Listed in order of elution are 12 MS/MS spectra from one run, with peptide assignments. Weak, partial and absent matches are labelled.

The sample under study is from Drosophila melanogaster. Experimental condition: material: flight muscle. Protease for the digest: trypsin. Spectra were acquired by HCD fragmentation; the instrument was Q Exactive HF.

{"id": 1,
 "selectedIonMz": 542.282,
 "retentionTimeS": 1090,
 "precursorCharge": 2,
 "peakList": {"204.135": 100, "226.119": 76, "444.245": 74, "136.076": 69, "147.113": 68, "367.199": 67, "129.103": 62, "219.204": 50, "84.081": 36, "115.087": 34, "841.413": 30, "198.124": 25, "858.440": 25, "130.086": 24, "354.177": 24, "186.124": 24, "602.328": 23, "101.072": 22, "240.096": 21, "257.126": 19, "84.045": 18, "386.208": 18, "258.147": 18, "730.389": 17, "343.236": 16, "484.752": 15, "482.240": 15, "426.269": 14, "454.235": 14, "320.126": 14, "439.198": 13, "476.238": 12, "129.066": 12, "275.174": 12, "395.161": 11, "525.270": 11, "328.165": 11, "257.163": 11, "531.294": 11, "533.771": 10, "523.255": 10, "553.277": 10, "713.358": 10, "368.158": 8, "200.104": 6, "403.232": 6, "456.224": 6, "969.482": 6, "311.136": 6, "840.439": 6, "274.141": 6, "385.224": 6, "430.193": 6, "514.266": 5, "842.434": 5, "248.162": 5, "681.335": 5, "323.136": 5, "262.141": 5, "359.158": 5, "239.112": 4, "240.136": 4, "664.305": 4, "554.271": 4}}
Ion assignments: 84.045 immonium Q-17, 84.081 immonium K-17, 101.072 immonium Q, 129.103 y_1-18, 130.086 y_1-17, 147.113 y_1, 198.124 a_2, 226.119 b_2, 257.163 y_2-18, 258.147 y_2-17, 275.174 y_2, 328.165 internal QQA, 354.177 b_3, 385.224 y_3-18, 386.208 y_3-17, 403.232 y_3, 456.224 internal QQQA, 482.240 b_4, 514.266 y_4-17, 531.294 y_4, 533.771 p-17(2+), 553.277 b_5, 602.328 y_5, 664.305 b_6-17, 681.335 b_6, 713.358 y_6-17, 730.389 y_6, 841.413 y_7-17, 858.440 y_7, 969.482 y_8-17
Possible peptides:
  PQQQAQQQK: 99%
Matched intensity: 48%
Neutral mass: 1082.549 Da

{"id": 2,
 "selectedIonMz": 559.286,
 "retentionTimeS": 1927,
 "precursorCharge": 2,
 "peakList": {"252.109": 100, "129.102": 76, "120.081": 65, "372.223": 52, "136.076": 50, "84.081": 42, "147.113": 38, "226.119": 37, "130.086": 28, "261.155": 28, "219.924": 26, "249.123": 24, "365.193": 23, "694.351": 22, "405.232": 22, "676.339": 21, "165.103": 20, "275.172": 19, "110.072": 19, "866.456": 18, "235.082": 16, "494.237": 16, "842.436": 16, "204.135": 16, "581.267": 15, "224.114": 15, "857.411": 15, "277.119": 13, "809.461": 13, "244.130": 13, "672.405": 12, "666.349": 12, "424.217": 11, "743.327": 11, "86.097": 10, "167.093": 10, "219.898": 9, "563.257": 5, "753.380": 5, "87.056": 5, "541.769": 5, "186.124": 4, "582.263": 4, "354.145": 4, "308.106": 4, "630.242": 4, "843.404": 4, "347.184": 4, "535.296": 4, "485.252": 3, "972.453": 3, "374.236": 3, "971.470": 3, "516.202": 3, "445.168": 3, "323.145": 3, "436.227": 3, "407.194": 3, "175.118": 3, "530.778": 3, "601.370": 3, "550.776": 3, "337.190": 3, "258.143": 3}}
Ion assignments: 84.081 immonium K-17, 86.097 immonium L/I, 87.056 immonium N, 110.072 immonium H, 129.102 y_1-18, 130.086 y_1-17, 136.076 immonium Y, 147.113 y_1, 224.114 a_2, 244.130 y_2-17, 252.109 b_2, 261.155 y_2, 347.184 b_3-18, 365.193 b_3, 407.194 y_3-17, 424.217 y_3, 494.237 b_4, 530.778 y_8(2+), 550.776 p-17(2+), 563.257 b_5-18, 581.267 b_5, 676.339 b_6-18, 694.351 b_6, 753.380 y_6, 857.411 b_7, 866.456 y_7, 971.470 b_8
Possible peptides:
  GH[+57.0215]IESLYNK: 65%
  [+57.0215]-GHIESLYNK: 10%
Neutral mass: 1116.557 Da

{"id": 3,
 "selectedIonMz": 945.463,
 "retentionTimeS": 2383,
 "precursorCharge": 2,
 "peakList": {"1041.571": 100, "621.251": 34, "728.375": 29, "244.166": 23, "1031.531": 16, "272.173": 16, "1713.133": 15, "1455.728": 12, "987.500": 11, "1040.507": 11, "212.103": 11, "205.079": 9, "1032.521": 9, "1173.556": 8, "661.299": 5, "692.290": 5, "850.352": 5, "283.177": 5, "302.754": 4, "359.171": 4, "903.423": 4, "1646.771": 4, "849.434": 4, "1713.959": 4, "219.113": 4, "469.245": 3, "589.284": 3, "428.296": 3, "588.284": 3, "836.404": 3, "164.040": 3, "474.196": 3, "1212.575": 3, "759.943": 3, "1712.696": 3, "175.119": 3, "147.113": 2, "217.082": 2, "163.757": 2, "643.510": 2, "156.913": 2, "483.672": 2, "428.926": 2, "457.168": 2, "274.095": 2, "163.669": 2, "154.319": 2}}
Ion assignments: 147.113 y_1, 219.113 b_2, 244.166 y_2, 469.245 internal EPK[+57.0215]G, 589.284 y_5, 728.375 y_13(2+), 836.404 y_15(2+), 903.423 b_8, 987.500 y_9, 1173.556 y_11, 1455.728 y_13, 1646.771 b_15
Possible peptides:
  FASEPK[+57.0215]GEPTSLSEEPK: 30%
  FASEPKGE[+57.0215]PTSLSEEPK: 10%
Neutral mass: 1888.911 Da

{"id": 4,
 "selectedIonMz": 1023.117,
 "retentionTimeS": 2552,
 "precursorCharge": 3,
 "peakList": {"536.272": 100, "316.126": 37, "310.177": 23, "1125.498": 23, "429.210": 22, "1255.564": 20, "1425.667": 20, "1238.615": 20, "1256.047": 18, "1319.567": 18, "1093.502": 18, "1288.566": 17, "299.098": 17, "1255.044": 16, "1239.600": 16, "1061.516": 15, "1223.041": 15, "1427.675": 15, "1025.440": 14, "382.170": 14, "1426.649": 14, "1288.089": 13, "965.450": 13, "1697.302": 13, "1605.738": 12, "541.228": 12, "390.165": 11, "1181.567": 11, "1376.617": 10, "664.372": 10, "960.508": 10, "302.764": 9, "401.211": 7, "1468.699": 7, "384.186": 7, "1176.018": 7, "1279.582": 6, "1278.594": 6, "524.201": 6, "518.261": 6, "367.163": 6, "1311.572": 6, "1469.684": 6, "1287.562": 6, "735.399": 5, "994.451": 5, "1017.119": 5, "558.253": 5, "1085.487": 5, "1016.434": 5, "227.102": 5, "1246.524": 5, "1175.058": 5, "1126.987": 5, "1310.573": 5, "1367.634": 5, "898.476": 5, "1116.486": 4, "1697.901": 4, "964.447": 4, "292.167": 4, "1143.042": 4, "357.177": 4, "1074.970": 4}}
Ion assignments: 227.102 internal PE, 292.167 y_2-18, 299.098 b_3-17, 310.177 y_2, 316.126 b_3, 357.177 internal NLE, 390.165 internal PEY, 429.210 b_4, 518.261 y_4-18, 536.272 y_4, 541.228 b_5-17, 558.253 b_5, 664.372 y_5, 735.399 y_6, 898.476 y_7, 1016.434 y_17-18(2+), 1017.119 p-17(3+), 1025.440 y_17(2+), 1074.970 y_18(2+), 1093.502 y_19-64(2+), 1116.486 y_19-18(2+), 1125.498 y_19(2+), 1143.042 y_20-64(2+), 1175.058 y_20(2+), 1181.567 y_10, 1238.615 y_11, 1246.524 y_21-17(2+), 1255.044 y_21(2+), 1310.573 y_22-18(2+), 1319.567 y_22(2+), 1367.634 y_12, 1468.699 y_13, 1605.738 y_14
Possible peptides:
  SNNLEC[+57.0215]VTVC[+57.0215]HM[+15.9949]HTEGPGEYAKPEYK isolated at M+1: 99%
Matched intensity: 58%
Neutral mass: 3066.329 Da (M+1 peak)

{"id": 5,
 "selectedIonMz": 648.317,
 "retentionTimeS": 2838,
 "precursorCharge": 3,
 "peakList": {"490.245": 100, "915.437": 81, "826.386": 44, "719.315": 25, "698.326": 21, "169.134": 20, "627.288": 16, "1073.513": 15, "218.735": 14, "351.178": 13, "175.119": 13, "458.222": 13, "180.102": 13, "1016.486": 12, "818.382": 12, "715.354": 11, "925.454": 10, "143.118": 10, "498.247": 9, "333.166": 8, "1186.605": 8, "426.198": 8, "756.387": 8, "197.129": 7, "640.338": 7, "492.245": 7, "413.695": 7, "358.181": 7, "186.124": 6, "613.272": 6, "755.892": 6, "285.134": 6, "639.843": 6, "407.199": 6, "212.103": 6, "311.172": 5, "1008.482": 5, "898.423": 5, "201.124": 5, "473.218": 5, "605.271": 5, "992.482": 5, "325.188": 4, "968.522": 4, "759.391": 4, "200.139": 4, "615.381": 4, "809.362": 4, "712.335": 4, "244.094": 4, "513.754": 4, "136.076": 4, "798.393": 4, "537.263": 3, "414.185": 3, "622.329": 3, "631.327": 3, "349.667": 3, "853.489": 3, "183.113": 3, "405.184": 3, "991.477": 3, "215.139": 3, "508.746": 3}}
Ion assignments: 169.134 internal PV-28, 175.119 y_1, 183.113 internal VT-18, 186.124 a_2, 197.129 internal PV, 201.124 internal VT, 285.134 internal HF, 311.172 internal PVN, 333.166 b_3-18, 349.667 b_6(2+), 351.178 b_3, 405.184 b_7-17(2+), 413.695 b_7(2+), 426.198 internal PVND, 458.222 y_8(2+), 473.218 y_4-17, 490.245 y_4, 498.247 b_4, 508.746 y_9(2+), 513.754 b_9(2+), 605.271 y_5, 627.288 b_5, 698.326 b_6, 719.315 y_6, 798.393 a_7, 809.362 b_7-17, 818.382 y_7, 826.386 b_7, 915.437 y_8, 925.454 b_8, 1008.482 b_9-18, 1016.486 y_9
Possible peptides:
  NVHFEAQVTPVNDPSMR isolated at M+2: 99%
Matched intensity: 71%
Neutral mass: 1941.929 Da (M+2 peak)

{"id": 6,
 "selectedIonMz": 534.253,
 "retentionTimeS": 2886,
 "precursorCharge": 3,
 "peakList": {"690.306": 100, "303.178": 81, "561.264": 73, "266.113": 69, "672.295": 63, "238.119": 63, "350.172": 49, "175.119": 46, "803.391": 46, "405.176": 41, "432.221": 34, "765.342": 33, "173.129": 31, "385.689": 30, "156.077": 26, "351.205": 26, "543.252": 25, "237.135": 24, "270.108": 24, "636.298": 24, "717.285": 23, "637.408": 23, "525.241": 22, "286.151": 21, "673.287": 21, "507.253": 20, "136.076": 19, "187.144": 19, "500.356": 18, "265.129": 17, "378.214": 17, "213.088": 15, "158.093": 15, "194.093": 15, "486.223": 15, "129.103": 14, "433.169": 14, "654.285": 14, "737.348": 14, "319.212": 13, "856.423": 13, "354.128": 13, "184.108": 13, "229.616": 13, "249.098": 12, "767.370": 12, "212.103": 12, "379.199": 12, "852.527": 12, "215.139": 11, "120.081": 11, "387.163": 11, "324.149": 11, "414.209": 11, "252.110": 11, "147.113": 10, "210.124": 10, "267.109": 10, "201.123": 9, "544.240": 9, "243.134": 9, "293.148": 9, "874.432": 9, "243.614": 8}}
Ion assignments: no ion series assigned
Possible peptides: unidentified
Neutral mass: 1599.737 Da

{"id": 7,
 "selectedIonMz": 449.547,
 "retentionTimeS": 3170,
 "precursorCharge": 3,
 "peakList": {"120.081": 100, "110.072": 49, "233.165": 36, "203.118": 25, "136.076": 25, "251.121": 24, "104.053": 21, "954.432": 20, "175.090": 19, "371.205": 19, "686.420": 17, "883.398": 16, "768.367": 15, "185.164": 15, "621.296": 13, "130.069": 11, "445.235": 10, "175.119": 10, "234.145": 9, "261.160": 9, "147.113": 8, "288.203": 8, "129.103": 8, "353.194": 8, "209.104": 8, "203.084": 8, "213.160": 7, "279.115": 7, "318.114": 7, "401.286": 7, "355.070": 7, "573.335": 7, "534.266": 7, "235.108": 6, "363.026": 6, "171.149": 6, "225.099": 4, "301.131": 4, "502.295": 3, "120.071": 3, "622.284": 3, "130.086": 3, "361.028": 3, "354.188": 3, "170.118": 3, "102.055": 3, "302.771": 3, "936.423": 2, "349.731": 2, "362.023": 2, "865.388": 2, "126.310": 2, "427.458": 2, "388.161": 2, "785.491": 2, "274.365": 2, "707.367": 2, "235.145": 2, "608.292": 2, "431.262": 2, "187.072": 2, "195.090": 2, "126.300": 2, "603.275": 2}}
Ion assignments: 104.053 immonium M, 110.072 immonium H, 120.081 immonium F, 129.103 y_1-18, 130.086 y_1-17, 136.076 immonium Y, 147.113 y_1, 175.090 internal MA-28, 187.072 internal AD, 203.084 internal MA, 225.099 internal HS, 233.165 a_2, 234.145 y_2, 235.108 internal FS, 251.121 internal FM-28, 261.160 b_2, 279.115 internal FM, 301.131 internal YH, 318.114 internal MAD, 353.194 y_3-18, 371.205 y_3, 388.161 internal SYH, 534.266 y_4, 621.296 y_5, 768.367 y_6, 865.388 y_7-18, 883.398 y_7, 936.423 y_8-18, 954.432 y_8
Possible peptides:
  LFMADFSYHSK isolated at M+1: 99%
Matched intensity: 70%
Neutral mass: 1345.619 Da (M+1 peak)

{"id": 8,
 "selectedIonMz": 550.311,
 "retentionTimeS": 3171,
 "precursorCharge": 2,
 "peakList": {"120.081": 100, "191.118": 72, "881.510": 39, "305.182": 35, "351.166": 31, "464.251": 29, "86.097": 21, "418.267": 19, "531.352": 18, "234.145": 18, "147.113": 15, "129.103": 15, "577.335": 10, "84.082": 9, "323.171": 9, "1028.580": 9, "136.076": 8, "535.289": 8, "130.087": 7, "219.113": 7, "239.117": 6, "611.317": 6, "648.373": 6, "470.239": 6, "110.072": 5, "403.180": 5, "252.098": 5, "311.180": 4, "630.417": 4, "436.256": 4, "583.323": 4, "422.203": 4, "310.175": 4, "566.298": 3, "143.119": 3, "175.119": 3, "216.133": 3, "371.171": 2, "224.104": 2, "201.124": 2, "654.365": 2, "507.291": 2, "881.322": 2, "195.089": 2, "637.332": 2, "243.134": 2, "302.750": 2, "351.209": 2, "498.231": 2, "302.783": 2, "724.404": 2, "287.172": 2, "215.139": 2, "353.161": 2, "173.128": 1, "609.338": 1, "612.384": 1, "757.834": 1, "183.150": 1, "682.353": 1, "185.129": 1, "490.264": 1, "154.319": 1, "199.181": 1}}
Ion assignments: 84.082 immonium K-17, 86.097 immonium L/I, 120.081 immonium F, 129.103 y_1-18, 130.087 y_1-17, 147.113 y_1, 185.129 internal IA, 191.118 a_2, 216.133 y_2-18, 219.113 b_2, 234.145 y_2, 252.098 internal N[-17.0265]GP, 287.172 y_3-18, 305.182 y_3, 351.166 internal N[-17.0265]GPV, 418.267 y_4, 531.352 y_5, 630.417 y_6, 654.365 a_7, 682.353 b_7, 881.510 y_9, 1028.580 y_10
Possible peptides:
  AFN[-17.0265]GPVLIASK: 70%
Neutral mass: 1098.607 Da

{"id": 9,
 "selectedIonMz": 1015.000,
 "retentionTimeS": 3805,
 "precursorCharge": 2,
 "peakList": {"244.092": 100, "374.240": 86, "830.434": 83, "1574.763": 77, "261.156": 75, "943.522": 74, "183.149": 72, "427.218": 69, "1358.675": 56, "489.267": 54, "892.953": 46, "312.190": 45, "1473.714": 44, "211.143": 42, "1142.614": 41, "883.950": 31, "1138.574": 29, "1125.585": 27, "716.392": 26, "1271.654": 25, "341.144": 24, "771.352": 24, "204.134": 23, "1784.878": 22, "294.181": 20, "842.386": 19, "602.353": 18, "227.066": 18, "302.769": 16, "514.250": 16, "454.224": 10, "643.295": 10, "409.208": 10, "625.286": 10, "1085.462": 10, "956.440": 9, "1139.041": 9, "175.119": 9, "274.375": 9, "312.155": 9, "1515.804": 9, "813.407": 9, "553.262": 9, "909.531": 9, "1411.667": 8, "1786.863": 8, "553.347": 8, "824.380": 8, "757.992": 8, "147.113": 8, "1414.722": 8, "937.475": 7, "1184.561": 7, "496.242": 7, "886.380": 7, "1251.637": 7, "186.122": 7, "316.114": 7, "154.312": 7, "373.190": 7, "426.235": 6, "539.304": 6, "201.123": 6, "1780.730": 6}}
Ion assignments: 147.113 y_1, 183.149 internal PL-28, 186.122 y_2-18, 204.134 y_2, 211.143 internal PL, 227.066 b_2-17, 244.092 b_2, 261.156 y_3, 294.181 internal PLT-18, 312.190 internal PLT, 341.144 b_3, 374.240 y_4, 426.235 a_4, 427.218 internal PLTD, 454.224 b_4, 489.267 y_5, 514.250 internal PLTDS, 602.353 y_6, 643.295 internal PLTDSE, 716.392 y_7, 813.407 y_8-17, 830.434 y_8, 883.950 y_17-18(2+), 886.380 b_8, 892.953 y_17(2+), 943.522 y_9, 1085.462 b_10, 1125.585 y_11-17, 1142.614 y_11, 1271.654 y_12, 1358.675 y_13, 1473.714 y_14, 1574.763 y_15
Possible peptides:
  DQPLTDSEQALNNLDLGGK isolated at M+1: 99%
Matched intensity: 80%
Neutral mass: 2027.985 Da (M+1 peak)

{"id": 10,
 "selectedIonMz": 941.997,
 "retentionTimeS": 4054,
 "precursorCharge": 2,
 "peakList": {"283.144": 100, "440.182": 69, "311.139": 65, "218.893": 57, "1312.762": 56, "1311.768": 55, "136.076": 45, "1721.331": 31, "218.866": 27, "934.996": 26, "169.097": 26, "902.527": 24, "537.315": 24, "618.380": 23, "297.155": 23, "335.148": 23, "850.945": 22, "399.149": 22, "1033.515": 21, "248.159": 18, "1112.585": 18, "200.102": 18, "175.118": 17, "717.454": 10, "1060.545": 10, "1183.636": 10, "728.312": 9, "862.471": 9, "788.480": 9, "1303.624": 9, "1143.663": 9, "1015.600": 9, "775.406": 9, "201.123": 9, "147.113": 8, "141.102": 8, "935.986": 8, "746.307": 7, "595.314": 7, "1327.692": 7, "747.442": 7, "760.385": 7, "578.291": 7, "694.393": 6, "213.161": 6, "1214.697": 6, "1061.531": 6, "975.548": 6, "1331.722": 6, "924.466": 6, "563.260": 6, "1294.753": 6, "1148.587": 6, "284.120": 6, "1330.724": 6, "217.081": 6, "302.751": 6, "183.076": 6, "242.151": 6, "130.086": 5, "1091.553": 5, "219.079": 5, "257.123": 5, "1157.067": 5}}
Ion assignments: 130.086 y_1-17, 136.076 immonium Y, 141.102 internal PA-28, 147.113 y_1, 169.097 internal PA, 200.102 internal AQ, 201.123 internal VT, 213.161 internal LV, 242.151 internal QL, 248.159 y_2, 283.144 a_2, 297.155 internal PAQ, 311.139 b_2, 440.182 b_3, 595.314 internal PAQLNA, 618.380 y_6, 717.454 y_7, 788.480 y_8, 902.527 y_9, 1015.600 y_10, 1143.663 y_11, 1214.697 y_12, 1294.753 y_13-17, 1303.624 b_12-18, 1311.768 y_13, 1312.762 y_13 M+1
Possible peptides:
  FYEMPAQLNAVGTLVTK isolated at M+1: 99%
Matched intensity: 57%
Neutral mass: 1881.979 Da (M+1 peak)

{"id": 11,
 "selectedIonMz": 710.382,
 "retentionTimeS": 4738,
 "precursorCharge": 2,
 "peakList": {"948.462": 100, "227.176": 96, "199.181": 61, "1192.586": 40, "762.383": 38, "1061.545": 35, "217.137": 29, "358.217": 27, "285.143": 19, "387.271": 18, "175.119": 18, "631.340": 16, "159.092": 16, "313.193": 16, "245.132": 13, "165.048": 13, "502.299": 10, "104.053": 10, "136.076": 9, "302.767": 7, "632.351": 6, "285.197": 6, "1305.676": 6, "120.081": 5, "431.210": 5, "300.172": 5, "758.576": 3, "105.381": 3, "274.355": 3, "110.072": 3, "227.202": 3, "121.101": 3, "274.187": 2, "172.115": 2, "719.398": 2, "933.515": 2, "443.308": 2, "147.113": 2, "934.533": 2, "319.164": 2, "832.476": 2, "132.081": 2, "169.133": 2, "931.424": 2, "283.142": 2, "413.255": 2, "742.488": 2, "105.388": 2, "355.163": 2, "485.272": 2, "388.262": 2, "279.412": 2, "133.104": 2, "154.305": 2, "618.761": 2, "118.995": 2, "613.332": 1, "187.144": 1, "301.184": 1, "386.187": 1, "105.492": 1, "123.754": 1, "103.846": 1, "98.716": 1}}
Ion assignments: 104.053 immonium M, 159.092 immonium W, 175.119 y_1, 199.181 a_2, 217.137 internal LM-28, 227.176 b_2, 245.132 internal LM, 274.187 y_2, 300.172 internal IW, 358.217 b_3, 387.271 y_3, 431.210 internal MIW, 485.272 y_4-17, 502.299 y_4, 613.332 y_5-18, 631.340 y_5, 762.383 y_6, 948.462 y_7, 1061.545 y_8, 1192.586 y_9, 1305.676 y_10
Possible peptides:
  ILMIWMEDLVR isolated at M+1: 99%
Matched intensity: 79%
Neutral mass: 1418.749 Da (M+1 peak)

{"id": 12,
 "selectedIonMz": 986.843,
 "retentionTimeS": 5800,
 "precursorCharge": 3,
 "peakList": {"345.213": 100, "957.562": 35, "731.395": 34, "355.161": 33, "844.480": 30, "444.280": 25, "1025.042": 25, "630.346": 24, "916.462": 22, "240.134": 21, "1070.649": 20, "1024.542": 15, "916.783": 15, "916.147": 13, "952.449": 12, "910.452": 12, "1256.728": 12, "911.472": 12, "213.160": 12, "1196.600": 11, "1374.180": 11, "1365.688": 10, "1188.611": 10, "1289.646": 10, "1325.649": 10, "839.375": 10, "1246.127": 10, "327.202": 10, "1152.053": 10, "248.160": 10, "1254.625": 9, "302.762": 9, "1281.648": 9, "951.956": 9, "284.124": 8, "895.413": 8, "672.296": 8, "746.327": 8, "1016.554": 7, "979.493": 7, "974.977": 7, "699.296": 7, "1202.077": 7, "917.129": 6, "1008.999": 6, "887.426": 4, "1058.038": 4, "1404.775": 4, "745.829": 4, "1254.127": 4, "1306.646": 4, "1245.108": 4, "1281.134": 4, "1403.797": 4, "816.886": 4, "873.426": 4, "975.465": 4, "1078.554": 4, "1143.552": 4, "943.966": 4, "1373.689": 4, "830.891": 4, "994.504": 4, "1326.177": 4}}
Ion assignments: 213.160 b_2, 240.134 internal PAA, 248.160 y_2, 327.202 y_3-18, 345.213 y_3, 355.161 internal PAAD, 444.280 y_4, 630.346 y_6, 731.395 y_7, 844.480 y_8, 957.562 y_9, 1024.542 y_18(2+), 1025.042 y_18(2+) M+1, 1070.649 y_10, 1196.600 y_22(2+), 1245.108 y_23-18(2+), 1254.127 y_23(2+), 1254.625 y_23(2+) M+1, 1256.728 y_11, 1281.134 y_24-17(2+), 1289.646 y_24(2+), 1373.689 y_26(2+), 1374.180 y_26(2+) M+1, 1403.797 y_12
Possible peptides:
  VLPAADGGTEPLPEGLFWLLLTGEVPTK with a calcium ion in place of two protons (+37.947 Da) (unlocalised): 90%
Neutral mass: 2957.507 Da